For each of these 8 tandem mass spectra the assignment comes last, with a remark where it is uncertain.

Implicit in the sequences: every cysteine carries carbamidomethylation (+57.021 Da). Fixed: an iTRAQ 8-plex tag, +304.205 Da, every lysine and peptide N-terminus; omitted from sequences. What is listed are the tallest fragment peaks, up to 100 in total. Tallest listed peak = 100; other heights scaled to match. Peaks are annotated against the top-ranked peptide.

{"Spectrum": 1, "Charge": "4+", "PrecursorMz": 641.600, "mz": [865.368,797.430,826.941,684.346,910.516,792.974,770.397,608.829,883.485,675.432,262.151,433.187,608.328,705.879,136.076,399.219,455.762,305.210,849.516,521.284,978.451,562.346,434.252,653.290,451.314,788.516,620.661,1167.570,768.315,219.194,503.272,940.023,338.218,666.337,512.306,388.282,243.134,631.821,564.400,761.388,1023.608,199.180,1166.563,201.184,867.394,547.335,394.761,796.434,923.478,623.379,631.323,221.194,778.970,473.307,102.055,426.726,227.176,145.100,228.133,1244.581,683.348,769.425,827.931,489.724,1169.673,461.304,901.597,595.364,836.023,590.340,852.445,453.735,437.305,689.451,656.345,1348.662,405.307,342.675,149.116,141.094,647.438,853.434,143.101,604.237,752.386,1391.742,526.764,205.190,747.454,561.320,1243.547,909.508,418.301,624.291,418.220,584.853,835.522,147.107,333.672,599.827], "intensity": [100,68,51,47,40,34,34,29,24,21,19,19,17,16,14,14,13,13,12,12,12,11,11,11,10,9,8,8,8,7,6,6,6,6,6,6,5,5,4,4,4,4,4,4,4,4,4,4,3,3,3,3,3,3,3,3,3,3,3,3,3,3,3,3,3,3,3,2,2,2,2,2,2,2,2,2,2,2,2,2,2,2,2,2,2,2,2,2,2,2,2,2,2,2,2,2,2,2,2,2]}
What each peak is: 262.151 (y2); 653.290 (y5); 768.315 (y6); 865.368 (y7); 433.187 (y7++); 978.451 (y8); 489.724 (y8++); 705.879 (y9++); 770.397 (y10++); 826.941 (y11++); 883.485 (y12++); 940.023 (y13++); 434.252 (b1); 521.284 (b2); 684.346 (b3); 797.430 (b4); 910.516 (b5); 1023.608 (b6); 792.974 (b8++); 849.516 (b9++); 761.388 (y10-H2O++); 503.272 (b2-H2O); 666.337 (b3-H2O); 656.345 (a3); 199.180 (int. LI-CO); 227.176 (int. LI); 243.134 (int. LE); 562.346 (int. EK); 675.432 (int. LEK); 788.516 (int. ILEK); 102.055 (E immonium); 136.076 (Y immonium); 305.210 (cleaved tag)
Proposed peptide: ESYLILEKLPDEFDSR at M+1, very strong, 99%

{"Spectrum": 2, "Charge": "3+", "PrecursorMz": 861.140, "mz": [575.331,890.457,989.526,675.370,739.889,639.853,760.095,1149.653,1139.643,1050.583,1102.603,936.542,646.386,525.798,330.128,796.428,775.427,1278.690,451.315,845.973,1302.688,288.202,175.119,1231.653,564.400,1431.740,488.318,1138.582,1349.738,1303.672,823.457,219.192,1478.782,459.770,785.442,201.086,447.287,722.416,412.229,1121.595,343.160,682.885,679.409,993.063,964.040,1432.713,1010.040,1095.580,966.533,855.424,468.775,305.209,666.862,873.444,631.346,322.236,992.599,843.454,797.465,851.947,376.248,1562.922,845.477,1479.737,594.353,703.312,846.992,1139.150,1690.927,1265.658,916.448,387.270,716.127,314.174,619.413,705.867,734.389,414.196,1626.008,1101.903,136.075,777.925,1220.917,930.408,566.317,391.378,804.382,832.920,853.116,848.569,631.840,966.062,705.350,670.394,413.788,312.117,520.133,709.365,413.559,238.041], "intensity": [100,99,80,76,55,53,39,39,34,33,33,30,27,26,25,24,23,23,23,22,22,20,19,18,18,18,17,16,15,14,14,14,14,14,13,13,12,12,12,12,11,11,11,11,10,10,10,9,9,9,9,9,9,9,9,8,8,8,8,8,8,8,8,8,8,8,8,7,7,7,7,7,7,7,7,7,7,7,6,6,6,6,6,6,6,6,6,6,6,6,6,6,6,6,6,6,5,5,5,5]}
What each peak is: 175.119 (y1); 288.202 (y2); 387.270 (y3); 488.318 (y4); 646.386 (y6); 775.427 (y7); 890.457 (y8); 989.526 (y9); 1102.603 (y10); 1231.653 (y11); 1302.688 (y12); 1431.740 (y13); 376.248 (b1); 447.287 (b2); 594.353 (b3); 722.416 (b4); 823.457 (b5); 936.542 (b6); 1050.583 (b7); 1149.653 (b8); 1278.690 (b9); 1349.738 (b10); 1478.782 (b11); 1690.927 (b13); 312.117 (int. EAE-H2O); 330.128 (int. EAE); 343.160 (int. NVE); 414.196 (int. NVEA); 305.209 (cleaved tag)
Proposed peptide: AAFQTLNVEAELVDEASTVIR at M+1, very strong, 99%

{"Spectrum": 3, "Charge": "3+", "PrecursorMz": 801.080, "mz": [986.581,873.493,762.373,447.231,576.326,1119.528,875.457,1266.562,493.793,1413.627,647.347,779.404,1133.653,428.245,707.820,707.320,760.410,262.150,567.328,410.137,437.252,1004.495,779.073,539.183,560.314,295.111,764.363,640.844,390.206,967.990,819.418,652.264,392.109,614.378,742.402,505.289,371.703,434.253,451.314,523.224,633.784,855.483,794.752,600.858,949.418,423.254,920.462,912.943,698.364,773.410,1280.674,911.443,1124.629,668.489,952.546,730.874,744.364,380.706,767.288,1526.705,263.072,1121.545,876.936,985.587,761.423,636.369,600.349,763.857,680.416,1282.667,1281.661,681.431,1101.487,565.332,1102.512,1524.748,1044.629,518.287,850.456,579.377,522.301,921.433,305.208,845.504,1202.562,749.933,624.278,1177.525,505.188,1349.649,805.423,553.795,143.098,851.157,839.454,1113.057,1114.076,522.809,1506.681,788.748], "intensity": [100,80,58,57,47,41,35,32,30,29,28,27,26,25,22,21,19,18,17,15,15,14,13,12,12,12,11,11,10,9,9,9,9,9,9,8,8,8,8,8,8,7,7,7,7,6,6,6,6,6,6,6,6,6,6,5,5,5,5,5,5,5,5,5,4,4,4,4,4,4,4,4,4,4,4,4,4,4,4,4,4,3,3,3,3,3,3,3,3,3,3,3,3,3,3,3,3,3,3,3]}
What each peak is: 262.150 (y2); 390.206 (y3); 447.231 (y4); 560.314 (y5); 647.347 (y6); 762.373 (y7); 875.457 (y8); 1004.495 (y9); 1119.528 (y10); 1266.562 (y11); 633.784 (y11++); 1413.627 (y12); 707.320 (y12++); 1526.705 (y13); 763.857 (y13++); 434.253 (b1); 505.289 (b2); 576.326 (b3); 760.410 (b5); 873.493 (b6); 986.581 (b7); 1133.653 (b8); 1280.674 (b9); 1524.748 (b11); 744.364 (y7-H2O); 1102.512 (y10-NH3); 1202.562 (y11-CH4SO); 742.402 (b5-H2O); 855.483 (b6-H2O); 845.504 (a6); 779.073 (precursor-CH4SO+++); 295.111 (int. FM(ox)); 392.109 (int. M(ox)DE); 410.137 (int. FM(ox)D); 523.224 (int. IFM(ox)D); 539.183 (int. FM(ox)DE); 707.820 (y12++ 13C); 764.363 (y13++ 13C); 779.404 (precursor-CH4SO+++ 13C)
Proposed peptide: EAAPSIIFM(ox)DEIDSIGQSR at M+2, very strong, 99%

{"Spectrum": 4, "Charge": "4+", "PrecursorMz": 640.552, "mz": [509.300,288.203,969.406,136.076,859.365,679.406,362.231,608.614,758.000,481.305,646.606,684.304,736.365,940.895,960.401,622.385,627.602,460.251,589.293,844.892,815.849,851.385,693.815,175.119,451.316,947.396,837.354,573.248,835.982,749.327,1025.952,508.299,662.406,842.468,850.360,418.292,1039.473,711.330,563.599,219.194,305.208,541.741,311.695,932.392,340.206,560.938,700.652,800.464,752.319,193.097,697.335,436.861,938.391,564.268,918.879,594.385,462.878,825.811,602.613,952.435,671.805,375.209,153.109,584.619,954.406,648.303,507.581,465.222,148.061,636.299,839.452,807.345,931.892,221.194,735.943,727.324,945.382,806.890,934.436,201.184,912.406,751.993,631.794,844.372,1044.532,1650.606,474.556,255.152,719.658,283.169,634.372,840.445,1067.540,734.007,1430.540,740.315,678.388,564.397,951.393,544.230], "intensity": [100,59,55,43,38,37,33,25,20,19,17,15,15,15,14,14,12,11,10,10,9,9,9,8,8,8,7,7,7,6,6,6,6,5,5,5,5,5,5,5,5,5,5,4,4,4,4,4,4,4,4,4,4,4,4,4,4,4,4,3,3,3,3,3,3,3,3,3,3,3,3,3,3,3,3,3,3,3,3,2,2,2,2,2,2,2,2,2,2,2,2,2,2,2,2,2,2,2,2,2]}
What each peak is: no ion series assigned
Proposed peptide: no confident match

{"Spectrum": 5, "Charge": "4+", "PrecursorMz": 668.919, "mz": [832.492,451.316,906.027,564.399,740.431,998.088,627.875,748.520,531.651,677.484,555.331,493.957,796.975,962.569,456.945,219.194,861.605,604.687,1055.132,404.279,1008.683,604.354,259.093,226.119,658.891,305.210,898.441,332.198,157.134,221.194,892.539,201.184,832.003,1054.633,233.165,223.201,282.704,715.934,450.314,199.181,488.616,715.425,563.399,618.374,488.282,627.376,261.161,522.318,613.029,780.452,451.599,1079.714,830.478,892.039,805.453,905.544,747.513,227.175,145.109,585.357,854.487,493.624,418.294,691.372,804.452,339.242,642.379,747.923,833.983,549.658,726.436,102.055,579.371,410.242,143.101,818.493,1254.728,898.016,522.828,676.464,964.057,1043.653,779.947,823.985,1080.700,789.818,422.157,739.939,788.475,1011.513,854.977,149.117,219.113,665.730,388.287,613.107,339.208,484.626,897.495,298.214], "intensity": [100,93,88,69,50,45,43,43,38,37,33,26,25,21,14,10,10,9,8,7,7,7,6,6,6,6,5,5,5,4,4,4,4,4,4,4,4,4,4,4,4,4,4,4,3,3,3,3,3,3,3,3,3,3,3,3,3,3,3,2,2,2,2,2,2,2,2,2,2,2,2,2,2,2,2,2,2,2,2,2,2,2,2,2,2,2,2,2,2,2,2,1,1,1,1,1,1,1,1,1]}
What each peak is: 451.316 (y1); 564.399 (y2); 282.704 (y2++); 677.484 (y3); 339.242 (y3++); 748.520 (y4); 861.605 (y5); 1008.683 (y6); 1079.714 (y7); 404.279 (b1); 618.374 (b3); 788.475 (b5); 1043.653 (b7); 1254.728 (b9); 627.875 (b9++); 740.431 (b11++); 796.975 (b12++); 832.492 (b13++); 906.027 (b14++); 962.569 (b15++); 998.088 (b16++); 1054.633 (b17++); 823.985 (b13-NH3++); 199.181 (int. LL-CO); 219.113 (int. AF); 226.119 (int. PQ); 227.175 (int. LL); 233.165 (int. FI-CO); 261.161 (int. FI); 298.214 (int. IAL); 332.198 (int. LAF); 410.242 (int. PQLA); 305.210 (cleaved tag); 1055.132 (b17++ 13C)
Proposed peptide: VVDAVRVPNPQLAFIALLK at M+1, very strong, 99%

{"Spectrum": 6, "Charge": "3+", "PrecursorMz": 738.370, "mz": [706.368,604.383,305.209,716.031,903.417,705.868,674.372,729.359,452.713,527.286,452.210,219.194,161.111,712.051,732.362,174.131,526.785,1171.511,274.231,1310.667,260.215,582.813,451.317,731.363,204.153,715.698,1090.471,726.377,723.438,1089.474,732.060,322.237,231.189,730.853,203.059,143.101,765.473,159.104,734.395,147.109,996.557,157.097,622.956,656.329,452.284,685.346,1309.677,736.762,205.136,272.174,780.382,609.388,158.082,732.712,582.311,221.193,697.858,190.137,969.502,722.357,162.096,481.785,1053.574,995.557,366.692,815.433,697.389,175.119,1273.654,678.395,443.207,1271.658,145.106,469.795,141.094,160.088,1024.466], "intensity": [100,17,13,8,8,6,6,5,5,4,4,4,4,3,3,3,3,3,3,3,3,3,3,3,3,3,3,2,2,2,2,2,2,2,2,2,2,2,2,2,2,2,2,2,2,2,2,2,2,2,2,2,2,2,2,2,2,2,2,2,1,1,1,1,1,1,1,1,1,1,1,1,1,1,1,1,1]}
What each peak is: 175.119 (y1); 903.417 (y8); 452.210 (y8++); 1089.474 (y10); 723.438 (b4); 995.557 (b7); 1309.677 (b11); 443.207 (y8-H2O++); 732.362 (precursor-NH3+++); 452.713 (y8++ 13C); 996.557 (b7 13C); 1090.471 (y10 13C)
Proposed peptide: SAFLSGQGAGEPQTTEDGR at M+1, very weak, 30%

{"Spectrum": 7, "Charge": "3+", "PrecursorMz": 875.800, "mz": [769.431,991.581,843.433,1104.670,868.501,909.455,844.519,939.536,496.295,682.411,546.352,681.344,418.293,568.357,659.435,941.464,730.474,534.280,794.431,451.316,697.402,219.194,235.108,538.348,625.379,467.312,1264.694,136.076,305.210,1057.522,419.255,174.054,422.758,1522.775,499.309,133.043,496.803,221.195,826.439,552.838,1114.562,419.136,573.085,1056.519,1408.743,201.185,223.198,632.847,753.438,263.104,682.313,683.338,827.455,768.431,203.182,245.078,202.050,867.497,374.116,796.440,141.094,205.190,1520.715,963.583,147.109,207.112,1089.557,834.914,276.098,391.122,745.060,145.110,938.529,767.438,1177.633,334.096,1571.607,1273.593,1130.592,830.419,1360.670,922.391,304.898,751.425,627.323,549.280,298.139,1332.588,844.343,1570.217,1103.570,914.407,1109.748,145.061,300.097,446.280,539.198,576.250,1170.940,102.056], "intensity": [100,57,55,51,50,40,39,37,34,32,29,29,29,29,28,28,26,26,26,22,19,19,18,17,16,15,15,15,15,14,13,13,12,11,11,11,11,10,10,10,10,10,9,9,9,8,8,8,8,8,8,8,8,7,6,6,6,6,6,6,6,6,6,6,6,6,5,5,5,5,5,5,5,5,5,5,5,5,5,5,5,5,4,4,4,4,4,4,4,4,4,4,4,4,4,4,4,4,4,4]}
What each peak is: 451.316 (y1); 538.348 (y2); 625.379 (y3); 769.431 (y5); 868.501 (y6); 939.536 (y7); 1520.715 (y12); 418.293 (b1); 546.352 (b2); 659.435 (b3); 730.474 (b4); 844.519 (b5); 991.581 (b6); 1104.670 (b7); 1264.694 (b8); 1408.743 (b10); 1522.775 (b11); 751.425 (y5-H2O); 963.583 (a6); 145.061 (int. SG); 207.112 (int. YA-CO); 235.108 (int. YA); 133.043 (C(cam) immonium); 136.076 (Y immonium); 305.210 (cleaved tag)
Proposed peptide: IQIANFLCSGNYAVSGSSK at M+1, strong, 95%

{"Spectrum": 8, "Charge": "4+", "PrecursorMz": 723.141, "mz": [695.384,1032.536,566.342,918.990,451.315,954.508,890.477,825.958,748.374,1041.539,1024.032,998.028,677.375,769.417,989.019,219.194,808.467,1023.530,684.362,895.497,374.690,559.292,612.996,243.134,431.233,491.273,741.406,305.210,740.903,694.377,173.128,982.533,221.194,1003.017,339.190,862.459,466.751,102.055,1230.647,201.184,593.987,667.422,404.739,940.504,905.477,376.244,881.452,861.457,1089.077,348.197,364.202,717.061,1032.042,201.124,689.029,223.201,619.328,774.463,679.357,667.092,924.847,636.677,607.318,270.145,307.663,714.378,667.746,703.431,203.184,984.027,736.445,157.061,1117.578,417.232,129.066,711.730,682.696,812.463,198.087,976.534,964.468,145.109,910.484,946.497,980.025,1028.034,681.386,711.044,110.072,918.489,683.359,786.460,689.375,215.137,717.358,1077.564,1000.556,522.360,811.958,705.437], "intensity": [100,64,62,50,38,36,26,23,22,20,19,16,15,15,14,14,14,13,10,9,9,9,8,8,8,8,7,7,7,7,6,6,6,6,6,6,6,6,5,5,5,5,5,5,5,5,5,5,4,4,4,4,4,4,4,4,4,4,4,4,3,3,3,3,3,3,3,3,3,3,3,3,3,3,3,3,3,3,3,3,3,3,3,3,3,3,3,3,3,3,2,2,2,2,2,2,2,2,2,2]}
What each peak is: 451.315 (y1); 566.342 (y2); 695.384 (y3); 348.197 (y3++); 808.467 (y4); 404.739 (y4++); 895.497 (y5); 982.533 (y6); 376.244 (b1); 491.273 (b2); 619.328 (b3); 748.374 (b4); 861.457 (b5); 1117.578 (b8); 1230.647 (b9); 684.362 (b10++); 740.903 (b11++); 769.417 (b12++); 825.958 (b13++); 890.477 (b14++); 918.990 (b15++); 954.508 (b16++); 998.028 (b17++); 1041.539 (b18++); 677.375 (y3-H2O); 339.190 (y3-H2O++); 910.484 (b15-NH3++); 989.019 (b17-H2O++); 1032.536 (b18-H2O++); 1089.077 (b19-H2O++); 129.066 (int. GA); 173.128 (int. SI-CO); 201.124 (int. SI); 215.137 (int. EI-CO); 243.134 (int. EI); 102.055 (E immonium); 110.072 (H immonium); 305.210 (cleaved tag); 741.406 (b11++ 13C)
Proposed peptide: ADQEIANALHLGLQ(deam)GASSIEDK, very strong, 98%

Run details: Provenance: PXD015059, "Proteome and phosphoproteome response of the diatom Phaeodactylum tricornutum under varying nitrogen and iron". organism=Phaeodactylum tricornutum. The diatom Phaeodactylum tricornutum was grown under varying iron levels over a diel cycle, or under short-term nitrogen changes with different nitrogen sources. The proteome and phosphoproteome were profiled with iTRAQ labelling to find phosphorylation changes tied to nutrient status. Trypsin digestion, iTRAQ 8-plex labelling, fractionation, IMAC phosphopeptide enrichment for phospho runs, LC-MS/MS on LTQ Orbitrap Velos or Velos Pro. Digestion enzyme: trypsin. The measurements were made on LTQ Orbitrap Velos.